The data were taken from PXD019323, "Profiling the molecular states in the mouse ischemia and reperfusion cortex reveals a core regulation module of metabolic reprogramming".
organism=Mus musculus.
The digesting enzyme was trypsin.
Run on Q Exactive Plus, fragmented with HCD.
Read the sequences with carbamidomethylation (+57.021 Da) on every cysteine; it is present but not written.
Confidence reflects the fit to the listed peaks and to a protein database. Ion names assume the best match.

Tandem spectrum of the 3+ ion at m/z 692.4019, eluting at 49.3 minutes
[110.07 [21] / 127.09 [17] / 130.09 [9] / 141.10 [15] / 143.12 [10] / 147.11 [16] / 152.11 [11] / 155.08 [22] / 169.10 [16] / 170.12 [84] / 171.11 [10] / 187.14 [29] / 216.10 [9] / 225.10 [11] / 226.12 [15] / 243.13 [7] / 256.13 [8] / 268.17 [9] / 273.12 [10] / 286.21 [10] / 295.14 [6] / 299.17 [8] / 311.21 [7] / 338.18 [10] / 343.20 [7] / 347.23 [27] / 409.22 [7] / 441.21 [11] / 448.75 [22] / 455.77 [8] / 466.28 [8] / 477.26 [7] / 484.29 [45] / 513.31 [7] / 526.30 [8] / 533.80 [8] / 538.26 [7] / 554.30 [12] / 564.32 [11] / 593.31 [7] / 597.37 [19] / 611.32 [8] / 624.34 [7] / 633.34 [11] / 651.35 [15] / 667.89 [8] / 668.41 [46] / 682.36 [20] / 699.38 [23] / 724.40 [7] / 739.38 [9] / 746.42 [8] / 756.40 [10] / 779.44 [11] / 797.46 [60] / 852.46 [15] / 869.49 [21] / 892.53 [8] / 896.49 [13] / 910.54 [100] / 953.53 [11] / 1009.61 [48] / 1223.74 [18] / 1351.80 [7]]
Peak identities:
147.11 y1
347.23 y3
484.29 y4
597.37 y5
668.41 y6
797.46 y7
910.54 y8
455.77 y8 2+
1009.61 y9
1223.74 y10
1351.80 y11
171.11 b2
268.17 b3
554.30 b6
611.32 b7
724.40 b8
852.46 b9
533.80 b10 2+
130.09 y1-NH3
466.28 y4-H2O
779.44 y7-H2O
892.53 y8-H2O
667.89 y11-NH3 2+
593.31 b7-H2O
143.12 a2
526.30 a6
127.09 internal-GP-CO
141.10 internal-PA-CO
155.08 internal-GP
169.10 internal-PA
216.10 internal-SQ
225.10 internal-HS
226.12 internal-GPA
243.13 internal-LE
256.13 internal-PAS
273.12 internal-SQG
299.17 internal-QGL
338.18 internal-LHS
343.20 internal-QK[+86.0368]
409.22 internal-ALHS
441.21 internal-PASQG
513.31 internal-GLQK[+86.0368]
110.07 immonium H
Top candidate: IGPASQGLQK[+86.0368]VLEALHSIK
How sure: high, 90%
Modified residues: hydroxyisobutyrylation on K10 | Chemical formula: C93H159N25O28 | Monoisotopic mass: 2074.1786 Da | Precursor error: +2.5 ppm | Backbone bonds with an ion: 14 of 18 | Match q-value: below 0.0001 | Stretches of unproven order: I1-G2, A4-Q6, S17-I18